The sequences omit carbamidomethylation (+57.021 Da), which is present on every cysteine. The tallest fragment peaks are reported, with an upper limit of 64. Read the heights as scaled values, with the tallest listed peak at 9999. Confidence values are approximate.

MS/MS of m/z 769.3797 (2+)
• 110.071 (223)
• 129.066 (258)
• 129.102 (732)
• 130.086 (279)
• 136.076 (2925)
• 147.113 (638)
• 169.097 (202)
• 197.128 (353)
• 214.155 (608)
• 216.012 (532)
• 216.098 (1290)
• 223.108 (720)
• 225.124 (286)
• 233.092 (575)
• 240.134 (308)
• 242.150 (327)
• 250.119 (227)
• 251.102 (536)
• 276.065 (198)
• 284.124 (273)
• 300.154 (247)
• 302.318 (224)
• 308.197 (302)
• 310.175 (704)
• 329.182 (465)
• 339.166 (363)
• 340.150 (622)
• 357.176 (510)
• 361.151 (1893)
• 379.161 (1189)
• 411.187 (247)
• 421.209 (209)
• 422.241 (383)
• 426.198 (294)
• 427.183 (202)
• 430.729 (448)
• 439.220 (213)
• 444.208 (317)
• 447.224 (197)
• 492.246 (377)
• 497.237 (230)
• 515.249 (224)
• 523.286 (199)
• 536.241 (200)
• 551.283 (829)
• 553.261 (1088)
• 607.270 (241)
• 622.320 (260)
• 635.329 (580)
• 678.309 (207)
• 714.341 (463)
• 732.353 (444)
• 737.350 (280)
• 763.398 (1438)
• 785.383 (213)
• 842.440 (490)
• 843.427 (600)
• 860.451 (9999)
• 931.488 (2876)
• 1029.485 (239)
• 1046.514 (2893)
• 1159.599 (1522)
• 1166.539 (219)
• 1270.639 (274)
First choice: YSQLDAPPINEYK (99%)
Residues the ladder does not order: Y1-S2, P8-I9
Fragment ions:
147.113 → y1+
310.175 → y2+
439.220 → y3+
553.261 → y4+
763.398 → y6+
860.451 → y7+
430.729 → y7++
931.488 → y8+
1046.514 → y9+
1159.599 → y10+
251.102 → b2+
379.161 → b3+
492.246 → b4+
607.270 → b5+
678.309 → b6+
129.102 → y1-H2O+
130.086 → y1-NH3+
421.209 → y3-H2O+
536.241 → y4-NH3+
842.440 → y7-H2O+
843.427 → y7-NH3+
1029.485 → y9-NH3+
515.249 → y9-NH3++
1270.639 → y11-NH3+
635.329 → y11-H2O++
233.092 → b2-H2O+
361.151 → b3-H2O+
223.108 → a2+
169.097 → AP internal
214.155 → QL-CO internal
216.098 → SQ internal
242.150 → QL internal
284.124 → DAP internal
300.154 → LDA internal
308.197 → PPI internal
329.182 → SQL internal
357.176 → QLD internal
422.241 → PPIN internal
444.208 → SQLD internal
551.283 → PPINE internal
714.341 → PPINEY internal
136.076 → Imm-Y

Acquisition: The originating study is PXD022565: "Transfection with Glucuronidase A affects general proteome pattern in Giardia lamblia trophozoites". The sample derives from Giardia duodenalis assemblage B. Sample details: strain: WBC6; material: trophozoites; genotype: wild type (untransfected); medium: modified TYI-S-33. The enzyme used for digestion was trypsin. Recorded with HCD fragmentation (instrument: Q Exactive HF).